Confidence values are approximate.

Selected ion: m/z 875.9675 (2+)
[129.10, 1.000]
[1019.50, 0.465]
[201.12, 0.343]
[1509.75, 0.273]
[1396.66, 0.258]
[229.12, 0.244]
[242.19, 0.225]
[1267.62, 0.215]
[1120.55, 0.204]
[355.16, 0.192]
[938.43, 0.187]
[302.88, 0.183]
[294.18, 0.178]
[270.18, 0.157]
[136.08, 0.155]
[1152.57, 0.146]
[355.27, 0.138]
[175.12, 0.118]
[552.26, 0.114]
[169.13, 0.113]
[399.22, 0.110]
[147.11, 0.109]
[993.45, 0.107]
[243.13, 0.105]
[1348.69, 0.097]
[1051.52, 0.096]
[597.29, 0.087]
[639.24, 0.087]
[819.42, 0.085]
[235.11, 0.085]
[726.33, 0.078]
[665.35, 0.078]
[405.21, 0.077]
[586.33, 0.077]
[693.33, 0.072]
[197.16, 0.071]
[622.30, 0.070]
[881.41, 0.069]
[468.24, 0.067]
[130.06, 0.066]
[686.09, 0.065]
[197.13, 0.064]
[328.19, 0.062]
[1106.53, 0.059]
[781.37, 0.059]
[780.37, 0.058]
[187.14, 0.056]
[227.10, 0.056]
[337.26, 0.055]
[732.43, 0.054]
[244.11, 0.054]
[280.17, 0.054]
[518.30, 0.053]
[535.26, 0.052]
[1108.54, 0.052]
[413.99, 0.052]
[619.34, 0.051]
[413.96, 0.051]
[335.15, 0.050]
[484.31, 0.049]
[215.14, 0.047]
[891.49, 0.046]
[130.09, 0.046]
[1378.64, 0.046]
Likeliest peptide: IKIEFTPEQIEEFK
Match confidence: 0.99
Modifications: none
Formula: C82H127N17O25
Matched intensity: 52%
Bonds covered: 10 of 13
Protein match: Myosin light chain 3 (Myl3, P09542)
Organism: Mus musculus
Neutral mass: 1749.920 Da
Identified fragments:
[129.10, 1.000] <y1-H2O>
[1019.50, 0.465] <y8>
[201.12, 0.343] <?>
[1509.75, 0.273] <y12>
[1396.66, 0.258] <y11>
[229.12, 0.244] <?>
[242.19, 0.225] <b2>
[1267.62, 0.215] <y10>
[1120.55, 0.204] <y9>
[355.16, 0.192] <internal-PEQ>
[938.43, 0.187] <?>
[302.88, 0.183] <?>
[294.18, 0.178] <y2>
[270.18, 0.157] <?>
[136.08, 0.155] <?>
[1152.57, 0.146] <?>
[355.27, 0.138] <b3>
[175.12, 0.118] <?>
[552.26, 0.114] <y4>
[169.13, 0.113] <?>
[399.22, 0.110] <?>
[147.11, 0.109] <y1>
[993.45, 0.107] <?>
[243.13, 0.105] <?>
[1348.69, 0.097] <?>
[1051.52, 0.096] <?>
[597.29, 0.087] <internal-PEQIE>
[639.24, 0.087] <?>
[819.42, 0.085] <y13++>
[235.11, 0.085] <?>
[726.33, 0.078] <internal-PEQIEE>
[665.35, 0.078] <y5>
[405.21, 0.077] <y3-H2O>
[586.33, 0.077] <?>
[693.33, 0.072] <?>
[197.16, 0.071] <?>
[622.30, 0.070] <?>
[881.41, 0.069] <?>
[468.24, 0.067] <internal-PEQI>
[130.06, 0.066] <?>
[686.09, 0.065] <?>
[197.13, 0.064] <?>
[328.19, 0.062] <?>
[1106.53, 0.059] <?>
[781.37, 0.059] <?>
[780.37, 0.058] <?>
[187.14, 0.056] <?>
[227.10, 0.056] <?>
[337.26, 0.055] <b3-H2O>
[732.43, 0.054] <b6>
[244.11, 0.054] <?>
[280.17, 0.054] <?>
[518.30, 0.053] <internal-KIEF>
[535.26, 0.052] <?>
[1108.54, 0.052] <?>
[413.99, 0.052] <?>
[619.34, 0.051] <?>
[413.96, 0.051] <?>
[335.15, 0.050] <?>
[484.31, 0.049] <b4>
[215.14, 0.047] <?>
[891.49, 0.046] <?>
[130.09, 0.046] <y1-NH3>
[1378.64, 0.046] <?>

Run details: organism=Mus musculus. Experimental condition: genotype: wild type; treatment: anti-MCCA antibody pull-down. The digest was prepared with trypsin. Recorded with HCD fragmentation (instrument: Q Exactive).